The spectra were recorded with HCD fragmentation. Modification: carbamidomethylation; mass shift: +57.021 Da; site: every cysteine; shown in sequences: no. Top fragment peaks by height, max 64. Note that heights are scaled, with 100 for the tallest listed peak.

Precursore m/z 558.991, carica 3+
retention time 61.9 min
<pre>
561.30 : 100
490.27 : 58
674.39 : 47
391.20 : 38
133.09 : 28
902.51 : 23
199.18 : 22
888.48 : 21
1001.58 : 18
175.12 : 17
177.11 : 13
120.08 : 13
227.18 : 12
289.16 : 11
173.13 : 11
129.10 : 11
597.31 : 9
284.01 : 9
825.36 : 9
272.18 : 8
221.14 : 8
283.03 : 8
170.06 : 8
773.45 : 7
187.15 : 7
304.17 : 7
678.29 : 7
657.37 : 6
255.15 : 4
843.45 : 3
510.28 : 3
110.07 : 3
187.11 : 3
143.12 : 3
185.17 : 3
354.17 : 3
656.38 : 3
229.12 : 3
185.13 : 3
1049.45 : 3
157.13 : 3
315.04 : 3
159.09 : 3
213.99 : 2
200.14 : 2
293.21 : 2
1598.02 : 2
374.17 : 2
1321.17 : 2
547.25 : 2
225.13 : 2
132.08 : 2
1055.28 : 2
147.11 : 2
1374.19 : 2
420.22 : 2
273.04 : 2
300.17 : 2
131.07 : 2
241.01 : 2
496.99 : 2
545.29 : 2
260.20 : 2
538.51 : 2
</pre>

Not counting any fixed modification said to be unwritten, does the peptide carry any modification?
Modifications to report: none.

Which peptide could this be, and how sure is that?
ILFSNVLDVLAVSER (confidence 0.99)

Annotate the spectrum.
y5 561.30; y4 490.27; b6 674.39; y3 391.20; b8 902.51; a2 199.18; y8 888.48; b9 1001.58; y1 175.12; imm. F 120.08; b2 227.18; y7 773.45; y2 304.17; b6-NH3 657.37; int VS 187.11; b6-H2O 656.38; int LD 229.12; int LA 185.13; int LA-CO 157.13; y3-NH3 374.17